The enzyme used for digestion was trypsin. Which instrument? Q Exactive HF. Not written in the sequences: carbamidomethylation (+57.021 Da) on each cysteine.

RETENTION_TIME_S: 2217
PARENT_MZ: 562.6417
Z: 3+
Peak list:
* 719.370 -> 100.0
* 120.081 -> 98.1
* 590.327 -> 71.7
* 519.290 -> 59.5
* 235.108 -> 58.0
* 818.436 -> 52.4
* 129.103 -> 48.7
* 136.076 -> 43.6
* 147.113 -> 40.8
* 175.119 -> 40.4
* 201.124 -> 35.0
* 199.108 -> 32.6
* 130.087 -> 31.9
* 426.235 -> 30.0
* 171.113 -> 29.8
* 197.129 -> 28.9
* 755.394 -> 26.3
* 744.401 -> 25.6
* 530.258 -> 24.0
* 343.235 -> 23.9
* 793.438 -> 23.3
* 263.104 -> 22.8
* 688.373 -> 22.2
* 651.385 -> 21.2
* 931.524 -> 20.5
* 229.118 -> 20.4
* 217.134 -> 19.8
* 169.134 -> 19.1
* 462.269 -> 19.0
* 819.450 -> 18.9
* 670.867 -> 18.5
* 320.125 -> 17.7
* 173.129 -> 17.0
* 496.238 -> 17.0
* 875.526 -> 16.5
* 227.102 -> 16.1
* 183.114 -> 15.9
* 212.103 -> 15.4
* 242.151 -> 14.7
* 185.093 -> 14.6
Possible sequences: {"ISEPSIQIVEAGSTVR": "secure"}
PTMs: none
Theoretical neutral mass: 1684.8996 Da
Precursor error: +2.2 ppm
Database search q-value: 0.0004
Measured neutral mass: 1684.903 Da
Residues the ladder does not order: I1-S2, E3-Q7, S13-V15
Fragment ions: 173.13 is a2, 175.12 is y1, 183.11 is b2-H2O, 201.12 is b2, 426.24 is internal PSIQ, 462.27 is y4, 496.24 is b5-H2O, 519.29 is y5, 590.33 is y6, 719.37 is y7, 755.39 is b7, 818.44 is y8, 931.52 is y9